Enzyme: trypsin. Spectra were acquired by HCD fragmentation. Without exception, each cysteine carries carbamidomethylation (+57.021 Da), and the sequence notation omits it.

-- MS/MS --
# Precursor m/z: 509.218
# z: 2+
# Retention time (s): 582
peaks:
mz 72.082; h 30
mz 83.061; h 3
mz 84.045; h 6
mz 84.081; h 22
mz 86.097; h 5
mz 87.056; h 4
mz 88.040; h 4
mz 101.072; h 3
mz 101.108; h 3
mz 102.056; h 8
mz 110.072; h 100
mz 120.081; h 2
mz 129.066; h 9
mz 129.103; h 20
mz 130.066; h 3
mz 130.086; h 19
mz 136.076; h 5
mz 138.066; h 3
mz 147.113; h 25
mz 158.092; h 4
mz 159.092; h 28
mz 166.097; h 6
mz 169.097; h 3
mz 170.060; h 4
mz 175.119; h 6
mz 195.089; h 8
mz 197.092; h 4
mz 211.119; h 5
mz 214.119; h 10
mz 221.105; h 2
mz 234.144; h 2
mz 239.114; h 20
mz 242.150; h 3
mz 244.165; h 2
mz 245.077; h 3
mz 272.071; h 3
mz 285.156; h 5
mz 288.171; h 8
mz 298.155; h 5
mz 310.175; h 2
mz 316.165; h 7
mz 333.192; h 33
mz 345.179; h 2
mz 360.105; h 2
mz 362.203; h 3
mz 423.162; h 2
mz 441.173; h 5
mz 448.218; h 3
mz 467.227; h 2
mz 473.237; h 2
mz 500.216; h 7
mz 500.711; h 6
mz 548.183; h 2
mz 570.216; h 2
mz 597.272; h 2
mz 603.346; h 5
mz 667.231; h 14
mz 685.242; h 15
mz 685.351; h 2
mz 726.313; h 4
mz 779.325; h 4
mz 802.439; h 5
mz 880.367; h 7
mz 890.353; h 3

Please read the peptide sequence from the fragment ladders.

Precursor m/z 509.218 at 2+ works out to 1016.421 Da neutral mass.

y series, C-terminal end first, starting from the mass of water plus a proton (19.018):
y1 147.113: +128.095 = K
y2 333.192: +186.079 = W
y3 448.218: +115.026 = D
y 779.325: +331.107 = a gap of unknown composition
y 880.367: +101.042 = T
Interval from the last y ion to the full peptide (MH+): 137.06 = H

b series from the N-terminal end, starting value H+ (1.007):
b2 239.114: +238.107 = a mass that would fit H + T
b4 441.173: +202.059 = a mass that would fit A + M, or D + S
b5 570.216: +129.043 = E
b6 685.242: +115.026 = D
Interval from the last b ion to the full peptide (MH+ less H2O): 314.18 = a mass that would fit K + W

That gives HT<202.059>EDWK; these steps do not settle the rest.

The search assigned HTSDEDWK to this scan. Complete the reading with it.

- SD: calculated 202.059, observed 202.059
The peptide's calculated mass is 1016.420 Da.

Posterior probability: 99%
Ion assignments: H immonium = 110.072, y2 = 333.192, W immonium = 159.092, y1 = 147.113, K-NH3 immonium = 84.081, b2 = 239.114, y1-H2O = 129.103, y1-NH3 = 130.086, b6 = 685.242, b6-H2O = 667.231, E immonium = 102.056, precursor-H2O²⁺ = 500.216, y7 = 880.367, y2-NH3 = 316.165, E-H2O immonium = 84.045, b4 = 441.173, a2 = 211.119, D immonium = 88.040, y6 = 779.325, DE internal = 245.077, K immonium = 101.108, y3 = 448.218, DED internal = 360.105, b2-H2O = 221.105, b5 = 570.216, b4-H2O = 423.162